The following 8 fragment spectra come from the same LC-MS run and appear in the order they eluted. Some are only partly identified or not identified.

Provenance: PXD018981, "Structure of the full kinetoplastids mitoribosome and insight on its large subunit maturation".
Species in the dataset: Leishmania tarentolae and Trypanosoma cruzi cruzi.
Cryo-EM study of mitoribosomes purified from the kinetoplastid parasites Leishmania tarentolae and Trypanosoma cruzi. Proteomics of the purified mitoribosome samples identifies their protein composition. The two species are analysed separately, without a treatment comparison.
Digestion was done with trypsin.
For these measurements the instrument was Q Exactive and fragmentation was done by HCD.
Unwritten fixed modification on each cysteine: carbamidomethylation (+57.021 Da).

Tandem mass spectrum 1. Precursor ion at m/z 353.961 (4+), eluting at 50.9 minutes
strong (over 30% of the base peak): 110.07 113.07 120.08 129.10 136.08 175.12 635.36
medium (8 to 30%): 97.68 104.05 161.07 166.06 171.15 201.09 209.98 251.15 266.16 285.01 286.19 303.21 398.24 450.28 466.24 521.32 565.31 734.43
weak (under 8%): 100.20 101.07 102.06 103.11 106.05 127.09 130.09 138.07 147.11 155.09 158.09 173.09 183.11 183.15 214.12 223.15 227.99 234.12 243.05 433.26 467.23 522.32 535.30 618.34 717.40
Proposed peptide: LHKAEVVNAFKR with an M+1 precursor
Match confidence: firm
Could also be: none found
Protein match: Trichohyalin (LtaPh_2210000, A0A640KG94)
Peak annotations: imm H (110.07), imm F (120.08), y1+ (175.12), y5+ (635.36), y2+ (303.21), b4+ (450.28), y4+ (521.32), b2+ (251.15), y6+ (734.43), y2-NH3+ (286.19), int HKAE (466.24), int HK (266.16), int AE (201.09), y5-NH3+ (618.34), y1-NH3+ (158.09), imm E (102.06), a2+ (223.15), int AE-CO (173.09), int VN (214.12), y6-NH3+ (717.40), b3+++ (127.09), b4-NH3+ (433.26)

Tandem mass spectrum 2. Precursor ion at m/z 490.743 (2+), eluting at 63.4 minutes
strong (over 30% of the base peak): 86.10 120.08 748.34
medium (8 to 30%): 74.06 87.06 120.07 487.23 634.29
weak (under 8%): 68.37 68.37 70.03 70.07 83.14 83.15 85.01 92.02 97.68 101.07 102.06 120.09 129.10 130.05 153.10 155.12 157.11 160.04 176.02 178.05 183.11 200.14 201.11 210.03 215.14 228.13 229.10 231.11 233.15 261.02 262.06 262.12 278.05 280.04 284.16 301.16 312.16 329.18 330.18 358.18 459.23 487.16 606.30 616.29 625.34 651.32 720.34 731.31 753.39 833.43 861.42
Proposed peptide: RGSGEFNLT
Match confidence: firm
Could also be: none found
Protein match: Uncharacterized protein (LtaPh_1612200, A0A640KCQ4)
Termini: one end was not made by the enzyme
Peak annotations: imm L/I (86.10), b7+ (748.34), imm F (120.08), b5+ (487.23), y1+ (120.07), imm N (87.06), b6+ (634.29), imm T (74.06), y1-H2O+ (102.06), y2+ (233.15), a7+ (720.34), a8+ (833.43), y2-H2O+ (215.14), int FN (262.12), a5+ (459.23), int NL-CO (200.14), b8+ (861.42), b4+ (358.18), b7-NH3+ (731.31), int NL (228.13), b6-H2O+ (616.29), b3+ (301.16), y3-H2O+ (329.18)

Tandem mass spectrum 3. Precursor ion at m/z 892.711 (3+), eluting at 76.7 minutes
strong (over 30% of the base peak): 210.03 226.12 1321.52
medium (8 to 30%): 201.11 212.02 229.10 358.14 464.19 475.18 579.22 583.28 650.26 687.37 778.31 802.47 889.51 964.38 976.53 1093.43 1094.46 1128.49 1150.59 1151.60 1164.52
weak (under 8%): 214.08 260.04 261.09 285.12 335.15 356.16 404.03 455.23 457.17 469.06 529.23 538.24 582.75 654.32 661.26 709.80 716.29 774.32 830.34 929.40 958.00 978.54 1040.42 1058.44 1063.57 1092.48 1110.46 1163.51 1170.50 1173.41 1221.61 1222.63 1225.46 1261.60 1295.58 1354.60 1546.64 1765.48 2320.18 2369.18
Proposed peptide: SGSAGDPGSNVQAPQPMEGEGAADECR with an M+2 precursor
Match confidence: firm
Could also be: none found
Protein match: Uncharacterized protein (LtaPh_0202800, A0A640K837)
Peak annotations: y12+ (1321.52), y9+ (964.38), y7+ (778.31), y10+ (1093.43), b6+ (475.18), b13+ (1128.49), int PGSNVQ (583.28), int PME (358.14), y5+ (650.26), y3+ (464.19), y4+ (579.22), b11+ (929.40), y14+ (1546.64), y12++ (661.26), y2+ (335.15), int PGSNV (455.23), b4-H2O+ (285.12), b13-H2O+ (1110.46), int PGSN (356.16), b3-H2O+ (214.08), b12-NH3+ (1040.42), b6-H2O+ (457.17), b10+ (830.34), b9+ (716.29)

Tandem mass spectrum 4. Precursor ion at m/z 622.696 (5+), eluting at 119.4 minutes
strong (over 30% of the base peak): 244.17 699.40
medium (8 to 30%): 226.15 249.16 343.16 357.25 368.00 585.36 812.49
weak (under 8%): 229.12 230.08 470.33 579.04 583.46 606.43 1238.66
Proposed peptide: GGDRGFRGDGSTDN[+0.9840]GHQVTSMYLNDLLPK with an M+1 precursor
Match confidence: good
Could also be: none found
Protein match: Uncharacterized protein (LtaPh_0503500, A0A640K7X8)
Peak annotations: y2+ (244.17), y6+ (699.40), int LND (343.16), y7+ (812.49), y5+ (585.36), y3+ (357.25), y2-H2O+ (226.15), b3+ (230.08), y4+ (470.33), int DL (229.12)

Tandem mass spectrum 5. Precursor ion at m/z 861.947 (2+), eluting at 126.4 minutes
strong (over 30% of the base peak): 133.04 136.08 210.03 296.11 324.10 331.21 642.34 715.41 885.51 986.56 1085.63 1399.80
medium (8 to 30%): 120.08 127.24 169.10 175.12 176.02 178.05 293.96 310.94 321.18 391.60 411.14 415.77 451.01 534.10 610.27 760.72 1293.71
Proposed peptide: CYSGGIVTGIGLVN[+0.9840]GVR
Match confidence: firm
Could also be: none found
Protein match: 3-methylcrotonoyl-coA carboxylase beta subunit, putative (LtaPh_1106200, A0A640KGP9)
Peak annotations: a2+ (296.11), y10+ (986.56), y11+ (1085.63), y3+ (331.21), y7+ (715.41), y9+ (885.51), y15+ (1399.80), b2+ (324.10), a1+ (133.04), imm Y (136.08), y1+ (175.12), b3+ (411.14)

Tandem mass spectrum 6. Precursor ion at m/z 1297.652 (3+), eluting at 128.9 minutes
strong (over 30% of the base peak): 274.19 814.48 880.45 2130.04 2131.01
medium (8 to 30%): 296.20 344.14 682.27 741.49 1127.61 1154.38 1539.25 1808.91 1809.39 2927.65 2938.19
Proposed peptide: LSIVSSPPGEGEDTNRIVYDAYNQRPTDNALLEVR with an M+2 precursor
Match confidence: tentative
Could also be: none found
Peak annotations: y2+ (274.19), y7+ (814.48), y15++ (880.45), b20+ (2130.04), y10+ (1127.61), b3-H2O+ (296.20)

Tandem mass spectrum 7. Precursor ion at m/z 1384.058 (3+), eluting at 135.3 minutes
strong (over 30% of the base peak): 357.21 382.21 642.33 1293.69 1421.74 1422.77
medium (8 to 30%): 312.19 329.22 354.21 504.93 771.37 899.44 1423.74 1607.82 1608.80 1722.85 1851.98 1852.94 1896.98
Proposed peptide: SVAVPLGNPETVKQMYEVQILKDADGAPALLQEPPSWR with an M+3 precursor
Match confidence: tentative
Could also be: none found
Peak annotations: y5+ (642.33), y11+ (1293.69), y13+ (1421.74), b4+ (357.21), int PLGN (382.21), y16+ (1722.85), a4+ (329.22), y15+ (1607.82), y7+ (899.44), y6+ (771.37)

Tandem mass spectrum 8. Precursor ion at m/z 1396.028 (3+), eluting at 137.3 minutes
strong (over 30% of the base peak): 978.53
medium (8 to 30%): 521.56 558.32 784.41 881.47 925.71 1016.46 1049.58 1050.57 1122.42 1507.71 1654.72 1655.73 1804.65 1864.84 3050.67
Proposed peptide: HLLSAEYSDGYAAEFPLPVNCVTDATSLLAPPPEPVQSK with an M+2 precursor
Match confidence: tentative
Could also be: none found
Peak annotations: y9+ (978.53), b15+ isotope (1655.73), y5+ (558.32), y8+ (881.47), y10+ (1049.58), b15+ (1654.72), b9+ (1016.46), b17+ (1864.84), y7+ (784.41)